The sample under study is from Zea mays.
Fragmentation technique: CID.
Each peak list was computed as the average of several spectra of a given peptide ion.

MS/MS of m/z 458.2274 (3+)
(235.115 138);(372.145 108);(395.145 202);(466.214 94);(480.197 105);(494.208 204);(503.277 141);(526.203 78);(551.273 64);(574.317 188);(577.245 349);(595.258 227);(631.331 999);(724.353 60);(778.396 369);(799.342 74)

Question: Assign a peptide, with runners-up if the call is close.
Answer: PHC[+57.0215]VTFGANELK (confidence 0.99)

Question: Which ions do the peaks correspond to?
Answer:
  235.115 b2
  372.145 internal GANE
  395.145 b3
  466.214 a4
  494.208 b4
  503.277 y4
  574.317 y5
  577.245 b5-H2O
  595.258 b5
  631.331 y6
  778.396 y7
  799.342 b7

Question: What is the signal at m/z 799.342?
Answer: The signal at m/z 799.342 corresponds to b7, namely the first 7 residues (PHCVTFG), charge 1+.

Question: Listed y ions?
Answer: y4, y5, y6 and y7.